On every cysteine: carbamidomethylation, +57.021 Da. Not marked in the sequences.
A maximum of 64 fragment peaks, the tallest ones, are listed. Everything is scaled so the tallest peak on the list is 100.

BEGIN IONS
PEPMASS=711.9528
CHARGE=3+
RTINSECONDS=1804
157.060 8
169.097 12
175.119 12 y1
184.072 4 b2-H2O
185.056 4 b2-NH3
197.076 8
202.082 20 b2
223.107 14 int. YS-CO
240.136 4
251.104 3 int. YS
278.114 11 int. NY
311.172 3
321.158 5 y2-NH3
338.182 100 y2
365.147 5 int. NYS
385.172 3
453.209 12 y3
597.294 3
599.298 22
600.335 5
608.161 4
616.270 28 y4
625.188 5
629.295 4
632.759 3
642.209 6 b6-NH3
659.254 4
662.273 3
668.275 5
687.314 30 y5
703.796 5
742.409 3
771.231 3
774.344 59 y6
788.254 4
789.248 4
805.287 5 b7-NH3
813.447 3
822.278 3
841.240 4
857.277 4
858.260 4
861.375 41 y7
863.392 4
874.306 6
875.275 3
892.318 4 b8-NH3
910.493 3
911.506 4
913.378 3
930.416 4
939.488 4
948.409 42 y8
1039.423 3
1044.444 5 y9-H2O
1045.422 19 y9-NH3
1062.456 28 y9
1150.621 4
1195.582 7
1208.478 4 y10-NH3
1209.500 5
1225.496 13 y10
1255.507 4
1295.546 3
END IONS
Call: SNNDNNYSYNSSSAYDYR
Est. probability: 0.99
Next best: n/a
Mods: none | Chemical formula: C88H120N26O37 | Precursor error: +2.7 ppm | Intensity explained: 71% | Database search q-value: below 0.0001 | Protein's organism: Sordaria macrospora | Stretches of unproven order: S1-N2, N3-S8

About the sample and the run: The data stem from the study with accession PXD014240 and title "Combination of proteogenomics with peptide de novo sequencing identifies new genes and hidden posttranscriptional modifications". Source species: Sordaria macrospora. Recorded for this sample: strain: R19027 (wild type); genotype: wild type; genome: PRJNA391581; material: mycelium; time: 7 days; medium: BMM liquid medium; method: trypsin digestion, pH 8. The protease here was trypsin.